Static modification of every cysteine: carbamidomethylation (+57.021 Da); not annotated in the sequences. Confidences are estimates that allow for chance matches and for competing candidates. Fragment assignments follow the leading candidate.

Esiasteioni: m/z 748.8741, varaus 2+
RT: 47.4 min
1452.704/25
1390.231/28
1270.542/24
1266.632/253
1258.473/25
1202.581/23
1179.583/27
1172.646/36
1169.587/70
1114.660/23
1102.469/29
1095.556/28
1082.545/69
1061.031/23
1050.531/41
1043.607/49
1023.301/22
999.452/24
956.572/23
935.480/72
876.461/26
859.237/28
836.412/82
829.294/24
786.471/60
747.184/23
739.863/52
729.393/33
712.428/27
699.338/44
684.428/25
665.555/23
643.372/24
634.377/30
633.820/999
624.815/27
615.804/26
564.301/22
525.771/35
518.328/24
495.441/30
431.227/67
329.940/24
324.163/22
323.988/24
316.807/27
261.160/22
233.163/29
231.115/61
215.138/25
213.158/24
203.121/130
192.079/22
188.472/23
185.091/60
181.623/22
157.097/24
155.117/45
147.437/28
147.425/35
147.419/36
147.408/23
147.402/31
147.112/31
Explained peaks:
mz,ion
147.112,y(1)
836.412,y(7)
935.480,y(8)
1082.545,y(9)
1169.587,y(10)
1266.632,y(11)
633.820,y(11)^2
699.338,y(12)^2
231.115,b(2)
624.815,y(11)-H2O^2
203.121,a(2)
739.863,precursor-H2O^2
157.097,int. PS-CO
185.091,int. PS
431.227,int. PSFV
Best candidate: VMPSFVSSTWEVK
Confidence in the match: 0.99
Competing matches: none close
Modified residues: none | Calculated monoisotopic mass: 1495.7381 Da | Error: -3.0 ppm | Explained intensity: 60% | Cleavages seen: 7 of 12 | Precursor neutral mass: 1495.734 Da

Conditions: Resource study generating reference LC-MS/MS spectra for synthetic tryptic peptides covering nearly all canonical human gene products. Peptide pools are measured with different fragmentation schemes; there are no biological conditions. Peptides were fragmented with HCD. Source: synthetic peptides.